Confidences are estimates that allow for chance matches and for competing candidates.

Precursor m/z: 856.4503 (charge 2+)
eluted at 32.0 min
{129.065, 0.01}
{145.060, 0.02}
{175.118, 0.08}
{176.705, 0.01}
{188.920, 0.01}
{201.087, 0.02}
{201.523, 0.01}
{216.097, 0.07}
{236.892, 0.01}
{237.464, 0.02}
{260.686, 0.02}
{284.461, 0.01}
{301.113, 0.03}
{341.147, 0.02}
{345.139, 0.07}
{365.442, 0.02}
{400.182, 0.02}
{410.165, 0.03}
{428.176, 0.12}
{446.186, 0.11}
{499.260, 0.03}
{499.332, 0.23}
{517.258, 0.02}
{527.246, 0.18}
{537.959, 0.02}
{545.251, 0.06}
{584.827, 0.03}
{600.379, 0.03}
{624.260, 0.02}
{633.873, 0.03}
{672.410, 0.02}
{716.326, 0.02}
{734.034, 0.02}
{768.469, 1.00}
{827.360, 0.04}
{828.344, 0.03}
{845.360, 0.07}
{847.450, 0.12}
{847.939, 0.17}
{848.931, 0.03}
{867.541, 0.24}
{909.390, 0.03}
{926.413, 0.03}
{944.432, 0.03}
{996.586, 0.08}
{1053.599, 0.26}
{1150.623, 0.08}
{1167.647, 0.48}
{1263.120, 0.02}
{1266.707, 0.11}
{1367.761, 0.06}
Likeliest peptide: SGAETVNGEVPATPVKR - 0.99
Chemical formula: C72H122N22O26
Calculated mass: 1710.8901 Da
Mass error: -2.3 ppm
Intensity explained: 89%
Bonds covered: 12 of 16
Observed mass: 1710.886 Da
Residues whose order the peaks leave open: S1-G2, P11-A12, P14-K16
Ion assignments:
129.07  internal GA
145.06  b2
175.12  y1
201.09  internal AE
216.10  b3
301.11  internal NGE
345.14  b4
400.18  internal VNGE
428.18  b5-18
446.19  b5
499.33  y4
517.26  a6
527.25  b6-18
545.25  b6
600.38  y5
716.33  b8
768.47  y7
845.36  b9
847.45  p-18(2+)
847.94  p-17(2+)
867.54  y8
926.41  b10-18
944.43  b10
996.59  y9
1053.60  y10
1150.62  y11-17
1167.65  y11
1266.71  y12
1367.76  y13

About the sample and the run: This sample is of Homo sapiens origin. Note that fragmentation was by HCD.